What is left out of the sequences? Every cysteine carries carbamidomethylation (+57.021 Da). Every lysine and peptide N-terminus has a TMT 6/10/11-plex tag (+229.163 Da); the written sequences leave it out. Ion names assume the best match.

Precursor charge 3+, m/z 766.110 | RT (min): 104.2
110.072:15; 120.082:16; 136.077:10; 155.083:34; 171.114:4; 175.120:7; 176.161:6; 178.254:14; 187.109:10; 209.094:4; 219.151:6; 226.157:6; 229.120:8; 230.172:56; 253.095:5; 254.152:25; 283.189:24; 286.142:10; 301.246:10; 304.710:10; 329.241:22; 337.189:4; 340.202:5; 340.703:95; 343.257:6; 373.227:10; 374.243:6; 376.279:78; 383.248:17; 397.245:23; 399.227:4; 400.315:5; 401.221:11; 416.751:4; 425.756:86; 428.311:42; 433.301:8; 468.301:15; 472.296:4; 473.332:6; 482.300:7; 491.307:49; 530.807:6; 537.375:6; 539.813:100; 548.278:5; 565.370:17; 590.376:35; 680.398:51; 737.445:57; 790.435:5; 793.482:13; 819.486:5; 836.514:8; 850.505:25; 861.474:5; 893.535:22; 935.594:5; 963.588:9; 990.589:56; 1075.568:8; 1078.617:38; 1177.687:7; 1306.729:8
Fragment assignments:
* 110.072 = imm(H)
* 120.082 = imm(F)
* 155.083 = int PG
* 171.114 = int LG
* 229.120 = int DL
* 230.172 = tag ion
* 253.095 = int HD
* 254.152 = int PGV
* 283.189 = b3^2
* 286.142 = int DLG
* 301.246 = a1
* 329.241 = b1
* 340.703 = b4^2
* 376.279 = y1
* 397.245 = b5^2
* 399.227 = int DLGI
* 400.315 = a2
* 401.221 = int PGVF
* 416.751 = b6-H2O^2
* 425.756 = b6^2
* 428.311 = b2
* 482.300 = b7^2
* 491.307 = y2
* 530.807 = b8-H2O^2
* 537.375 = a3
* 539.813 = b8^2
* 565.370 = b3
* 590.376 = y3
* 680.398 = b4
* 737.445 = y4
* 793.482 = b5
* 819.486 = y5-NH3
* 836.514 = y5
* 850.505 = b6
* 893.535 = y6
* 935.594 = a7
* 963.588 = b7
* 990.589 = y7
* 1078.617 = b8
* 1177.687 = b9
* 1306.729 = b10
Peptide: VVHDLGIDVEPGVFVDK, probability 0.99
Modified residues: only the fixed ones
Protein: Cobalamin B12-binding domain protein (Dhaf_3886, B8FSB4)
Taxon: Desulfitobacterium hafniense
Cleavage: one end was not made by the enzyme
Stretches of unproven order: none

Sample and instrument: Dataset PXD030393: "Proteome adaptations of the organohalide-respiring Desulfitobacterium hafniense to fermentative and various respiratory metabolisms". Organism of origin: Desulfitobacterium hafniense DCB-2. Digested with trypsin. Spectra were recorded on Orbitrap Fusion Lumos using HCD fragmentation.